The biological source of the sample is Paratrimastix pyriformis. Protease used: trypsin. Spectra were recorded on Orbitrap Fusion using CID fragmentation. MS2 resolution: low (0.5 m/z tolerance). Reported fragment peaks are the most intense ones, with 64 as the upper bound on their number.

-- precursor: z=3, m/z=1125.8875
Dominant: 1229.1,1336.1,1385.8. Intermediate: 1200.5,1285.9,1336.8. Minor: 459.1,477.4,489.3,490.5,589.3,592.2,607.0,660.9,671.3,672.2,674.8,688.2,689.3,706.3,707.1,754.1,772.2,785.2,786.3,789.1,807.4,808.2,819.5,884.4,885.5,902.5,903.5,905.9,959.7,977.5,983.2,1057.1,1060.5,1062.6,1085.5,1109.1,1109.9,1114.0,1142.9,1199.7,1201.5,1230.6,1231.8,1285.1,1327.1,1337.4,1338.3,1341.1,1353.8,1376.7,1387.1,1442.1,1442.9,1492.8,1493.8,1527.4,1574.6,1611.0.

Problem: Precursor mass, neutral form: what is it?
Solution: 3374.641 Da, the result of (m/z minus 1.00728) times 3.

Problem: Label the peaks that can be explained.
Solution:
y2 +LK[+229.1629]: 489.3
y15^2+: 983.2
y18^2+ +DGF: 1142.9
y19^2+ +D: 1200.5
y20^2+ +G: 1229.1
y21^2+ +I: 1285.1
y22^2+ +T: 1336.1
b6: 706.3
b7 +T: 807.4
b9 +IG: 977.5
b5-18: 589.3
b6-17: 689.3
b8-18: 902.5
b6 isotope: 707.1

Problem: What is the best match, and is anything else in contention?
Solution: NDYTLVTIGDDGFLTLMSADNETREDLK[+229.1629] (confidence 0.99)

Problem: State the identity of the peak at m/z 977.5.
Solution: That's b9 at m/z 977.5, in other words the first 9 residues (NDYTLVTIG), charge 1+.